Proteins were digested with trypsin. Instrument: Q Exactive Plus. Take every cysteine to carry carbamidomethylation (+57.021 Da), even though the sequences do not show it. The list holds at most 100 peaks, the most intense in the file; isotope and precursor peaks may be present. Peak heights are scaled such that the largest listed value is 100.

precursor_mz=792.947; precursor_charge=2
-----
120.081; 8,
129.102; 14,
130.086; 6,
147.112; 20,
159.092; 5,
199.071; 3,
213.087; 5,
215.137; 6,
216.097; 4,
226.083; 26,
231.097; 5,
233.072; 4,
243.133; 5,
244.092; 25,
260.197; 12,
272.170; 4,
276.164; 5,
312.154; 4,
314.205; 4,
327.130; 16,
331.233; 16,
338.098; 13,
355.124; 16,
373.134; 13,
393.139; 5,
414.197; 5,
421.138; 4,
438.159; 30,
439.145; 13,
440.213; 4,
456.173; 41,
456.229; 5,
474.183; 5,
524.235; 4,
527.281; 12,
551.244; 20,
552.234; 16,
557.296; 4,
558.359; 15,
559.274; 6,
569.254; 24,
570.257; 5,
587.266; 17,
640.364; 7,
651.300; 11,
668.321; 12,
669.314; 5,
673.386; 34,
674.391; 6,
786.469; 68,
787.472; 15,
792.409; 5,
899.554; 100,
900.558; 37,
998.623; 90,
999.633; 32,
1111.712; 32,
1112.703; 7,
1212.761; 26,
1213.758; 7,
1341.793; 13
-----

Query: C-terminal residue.
K (lysine).

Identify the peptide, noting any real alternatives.
ENETLVLLDNLAIK
Probability correct: 0.99

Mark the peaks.
129.102: y1-H2O
130.086: y1-NH3
147.112: y1
213.087: internal ET-H2O
215.137: internal TL
216.097: a2
226.083: b2-H2O
231.097: internal ET
244.092: b2
260.197: y2
314.205: y3-NH3
331.233: y3
355.124: b3-H2O
373.134: b3
414.197: internal DNLA
456.173: b4-H2O
474.183: b4
558.359: y5
559.274: a5
569.254: b5-H2O
570.257: b5-H2O iso1
587.266: b5
668.321: b6-H2O
669.314: b6-NH3
673.386: y6
674.391: y6 iso1
786.469: y7
787.472: y7 iso1
899.554: y8
900.558: y8 iso1
998.623: y9
999.633: y9 iso1
1111.712: y10
1212.761: y11
1213.758: y11 iso1
1341.793: y12

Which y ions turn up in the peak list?
y1, y2, y3, y5, y6, y7, y8, y9, y10, y11 and y12.

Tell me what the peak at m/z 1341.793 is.
Identity of m/z 1341.793: y12 - the last 12 residues (ETLVLLDNLAIK), charge 1+.

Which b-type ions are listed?
b2, b3, b4 and b5.